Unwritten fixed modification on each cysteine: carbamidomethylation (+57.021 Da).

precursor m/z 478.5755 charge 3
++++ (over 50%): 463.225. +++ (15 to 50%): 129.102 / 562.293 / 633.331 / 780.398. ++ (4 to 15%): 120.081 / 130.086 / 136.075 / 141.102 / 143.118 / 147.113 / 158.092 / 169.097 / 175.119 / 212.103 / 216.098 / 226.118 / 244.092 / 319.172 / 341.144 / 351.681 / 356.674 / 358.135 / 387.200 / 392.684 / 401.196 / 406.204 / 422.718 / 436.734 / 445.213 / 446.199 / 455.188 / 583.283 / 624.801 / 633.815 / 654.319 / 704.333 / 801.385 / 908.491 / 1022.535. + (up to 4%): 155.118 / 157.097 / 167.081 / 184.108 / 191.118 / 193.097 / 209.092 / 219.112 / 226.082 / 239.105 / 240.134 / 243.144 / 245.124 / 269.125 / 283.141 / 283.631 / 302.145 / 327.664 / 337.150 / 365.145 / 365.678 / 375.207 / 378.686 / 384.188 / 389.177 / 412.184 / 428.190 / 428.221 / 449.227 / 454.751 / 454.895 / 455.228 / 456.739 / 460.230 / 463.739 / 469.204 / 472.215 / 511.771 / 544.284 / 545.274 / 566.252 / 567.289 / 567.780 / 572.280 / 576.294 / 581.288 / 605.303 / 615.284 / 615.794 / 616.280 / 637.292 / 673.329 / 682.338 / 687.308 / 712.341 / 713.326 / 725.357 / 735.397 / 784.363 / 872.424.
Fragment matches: y_5 463.225 | y_7 633.331 | y_6 562.293 | y_8 780.398 | int(VG-28) 129.102 | y_1 175.119 | immonium F 120.081 | a_2 141.102 | y_4 406.204 | int(PN) 212.103 | y_3 319.172 | b_2 169.097 | int(NE) 244.092 | b_7^2+ 401.196 | int(PNE) 341.144 | y_1-17 158.092 | y_10 1022.535 | b_6 654.319 | int(PNEN) 455.188 | b_7 801.385 | y_12-17^2+ 624.801 | y_5-18 445.213 | int(PNENK) 583.283 | y_5-17 446.199 | int(NE-28) 216.098 | y_9 908.491 | int(NEN) 358.135 | b_7-17^2+ 392.684 | int(FA-28) 191.118 | b_8 872.424 | int(FA) 219.112 | y_13^3+ 13C 455.228 | y_13^3+ 454.895 | int(NK) 243.144 | y_3-17 302.145 | y_10^2+ 511.771 | int(PN-28) 184.108 | b_4 412.184 | y_11-17^2+ 567.780 | b_7-17 784.363 | y_6-18 544.284 | y_11-18^2+ 567.289 | b_6-17 637.292 | int(VG) 157.097 | y_9^2+ 454.751 | a_4 384.188 | int(NE-18) 226.082 | b_6^2+ 327.664 | y_11^2+ 576.294 | y_2-17 245.124 | b_3 283.141 | y_13-17^2+ 673.329 | y_4-17 389.177
Call: APNENKFAVGSGSR
Estimated confidence: 99%
Competing matches: none
Modifications: none
Formula: C60H96N20O21

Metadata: The biological material was derived from Homo sapiens. Experimental condition: clinical group: histologically normal; time: adult; material: natural killer cells; extract: basic reversed-phase peptide fractionation; method: basic reversed-phase fractionation, LTQ Orbitrap Elite; fraction: 10. Method used for fragmentation: HCD.